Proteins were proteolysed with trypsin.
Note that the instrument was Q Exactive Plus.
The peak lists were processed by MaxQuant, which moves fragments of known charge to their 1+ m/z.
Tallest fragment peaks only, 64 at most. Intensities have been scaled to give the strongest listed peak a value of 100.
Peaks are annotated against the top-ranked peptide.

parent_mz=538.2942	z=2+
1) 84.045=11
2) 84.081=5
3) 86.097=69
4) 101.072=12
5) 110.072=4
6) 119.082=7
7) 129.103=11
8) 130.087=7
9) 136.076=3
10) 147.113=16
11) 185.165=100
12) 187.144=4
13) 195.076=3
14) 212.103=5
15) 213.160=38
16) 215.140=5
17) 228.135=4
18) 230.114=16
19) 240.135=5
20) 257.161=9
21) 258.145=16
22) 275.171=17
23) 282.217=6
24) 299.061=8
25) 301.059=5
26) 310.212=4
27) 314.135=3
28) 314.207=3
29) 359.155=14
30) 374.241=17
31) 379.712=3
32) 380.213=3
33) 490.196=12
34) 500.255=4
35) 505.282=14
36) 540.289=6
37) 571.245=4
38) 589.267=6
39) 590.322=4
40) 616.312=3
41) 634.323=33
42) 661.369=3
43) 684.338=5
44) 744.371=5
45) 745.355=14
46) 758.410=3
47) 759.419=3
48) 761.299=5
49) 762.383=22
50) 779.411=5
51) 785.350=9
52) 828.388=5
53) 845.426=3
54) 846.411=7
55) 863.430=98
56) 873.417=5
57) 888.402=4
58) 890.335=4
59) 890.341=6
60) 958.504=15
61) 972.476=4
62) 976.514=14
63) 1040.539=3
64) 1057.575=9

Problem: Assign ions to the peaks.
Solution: 84.045 imm. E-H2O; 84.081 imm. K-NH3; 86.097 imm. L/I; 101.072 imm. Q; 129.103 y(1)-H2O; 130.087 y(1)-NH3; 147.113 y(1); 185.165 a(2); 187.144 internal LT-CO; 212.103 internal TQ-H2O; 213.160 b(2); 215.140 internal LT; 228.135 internal VQ; 230.114 internal TQ; 257.161 y(2)-H2O; 258.145 y(2)-NH3; 275.171 y(2); 314.207 b(3); 359.155 internal TQE; 374.241 y(3); 490.196 internal TQEM; 505.282 y(4); 616.312 y(5)-H2O; 634.323 y(5); 684.338 b(6)-H2O; 744.371 y(6)-H2O; 745.355 y(6)-NH3; 762.383 y(6); 845.426 y(7)-H2O; 846.411 y(7)-NH3; 863.430 y(7); 958.504 y(8)-H2O; 976.514 y(8)

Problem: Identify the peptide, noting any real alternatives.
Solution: VLTQEMVQK (99%)

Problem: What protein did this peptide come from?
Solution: NADP-dependent malic enzyme (TUM16652_17440, A0ABD0BNR8), residues 268 to 276.

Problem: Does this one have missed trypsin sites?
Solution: It has none.